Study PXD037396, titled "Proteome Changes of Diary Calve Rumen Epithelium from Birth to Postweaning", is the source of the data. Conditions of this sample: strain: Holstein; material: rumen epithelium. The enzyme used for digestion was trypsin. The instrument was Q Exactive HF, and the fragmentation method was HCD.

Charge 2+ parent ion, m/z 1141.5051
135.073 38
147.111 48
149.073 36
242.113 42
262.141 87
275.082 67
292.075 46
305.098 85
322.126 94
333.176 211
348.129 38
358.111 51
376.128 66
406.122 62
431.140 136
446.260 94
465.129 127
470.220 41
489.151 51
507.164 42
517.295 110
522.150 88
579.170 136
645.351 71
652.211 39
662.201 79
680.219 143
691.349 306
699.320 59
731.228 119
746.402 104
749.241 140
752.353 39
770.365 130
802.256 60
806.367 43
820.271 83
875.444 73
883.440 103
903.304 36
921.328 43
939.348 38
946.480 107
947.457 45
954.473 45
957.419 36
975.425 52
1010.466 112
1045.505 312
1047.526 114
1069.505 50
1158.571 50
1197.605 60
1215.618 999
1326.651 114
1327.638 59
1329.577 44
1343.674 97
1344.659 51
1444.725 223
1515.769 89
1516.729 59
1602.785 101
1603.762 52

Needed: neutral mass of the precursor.
Evaluating 2 × (m/z − 1.00728) gives 2280.996 Da.

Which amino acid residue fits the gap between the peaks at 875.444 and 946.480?
The interval measures 71.036 and matches alanine (A), residue mass 71.037.

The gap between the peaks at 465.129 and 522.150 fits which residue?
Measured gap 57.021 versus residue mass 57.021: a match to glycine (G).

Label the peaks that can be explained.
mz,ion
147.111,y1 +K
262.141,y2 +D
333.176,y3 +A
446.260,y4 +I
517.295,y5 +A
645.351,y6 +Q
746.402,y7 +T
875.444,y8 +E
946.480,y9 +A
1047.526,y10 +T
1215.618,y12 +PA
1343.674,y13 +Q
1444.725,y14 +T
1515.769,y15 +A
1602.785,y16 +S
305.098,b2 +[+42.0106]-MM
465.129,b3 +C[+57.0215]
522.150,b4 +G
579.170,b5 +G
680.219,b6 +T
1197.605,y12-H2O
1326.651,y13-NH3
662.201,b6-H2O
749.241,b7-H2O
820.271,b8-H2O
921.328,b9-H2O
275.082,internal C[+57.0215]GG
292.075,internal MC[+57.0215]
376.128,internal C[+57.0215]GGT
406.122,internal MC[+57.0215]GG
470.220,internal PATAE

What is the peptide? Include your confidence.
[+42.0106]-MMC[+57.0215]GGTSATQPATAETQAIADK - confident, 99%